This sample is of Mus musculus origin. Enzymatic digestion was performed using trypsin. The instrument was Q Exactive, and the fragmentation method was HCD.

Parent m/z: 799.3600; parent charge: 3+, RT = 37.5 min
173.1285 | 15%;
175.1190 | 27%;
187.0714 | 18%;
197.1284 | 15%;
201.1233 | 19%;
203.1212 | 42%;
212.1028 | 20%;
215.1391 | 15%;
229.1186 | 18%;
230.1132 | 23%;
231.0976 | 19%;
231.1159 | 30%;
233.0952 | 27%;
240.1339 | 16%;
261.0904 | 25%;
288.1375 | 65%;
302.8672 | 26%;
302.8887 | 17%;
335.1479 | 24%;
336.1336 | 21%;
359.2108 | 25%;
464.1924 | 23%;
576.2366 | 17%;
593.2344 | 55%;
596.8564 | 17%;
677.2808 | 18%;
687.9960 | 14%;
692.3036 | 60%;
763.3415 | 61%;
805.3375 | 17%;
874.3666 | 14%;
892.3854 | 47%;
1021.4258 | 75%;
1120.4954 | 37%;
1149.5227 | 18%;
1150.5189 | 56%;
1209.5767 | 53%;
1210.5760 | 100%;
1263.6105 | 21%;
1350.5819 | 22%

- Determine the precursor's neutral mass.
  2395.058 Da, which is the difference m/z − 1.00728 multiplied by 3.

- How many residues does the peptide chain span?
  It has 20 residues.

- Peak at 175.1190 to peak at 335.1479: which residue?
  The step is 160.0289; cysteine (C) with carbamidomethylation has residue mass 160.0306 and matches it.

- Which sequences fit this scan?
  MESDLTQLQTEVEEAVQ(+0.98)EC(+57.02)R
Confidence in the match: 0.99
Alternative assignments: -

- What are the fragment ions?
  {"1021.4258": "y8", "763.3415": "y6", "692.3036": "y5", "593.2344": "y4", "892.3854": "y7", "1120.4954": "y9", "175.1190": "y1", "233.0952": "a2", "261.0904": "b2", "335.1479": "y2", "464.1924": "y3", "230.1132": "internal TQ", "1350.5819": "y11", "212.1028": "internal TQ-H2O", "201.1233": "internal DL-CO", "231.0976": "internal TE", "677.2808": "b6", "229.1186": "internal DL", "576.2366": "b5", "805.3375": "b7", "197.1284": "internal LT-H2O", "215.1391": "internal LT", "874.3666": "y7-H2O"}

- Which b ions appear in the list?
  b2, b5, b6 and b7.

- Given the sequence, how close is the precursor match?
  The deviation from the calculated m/z of 799.3579 is +2.6 ppm.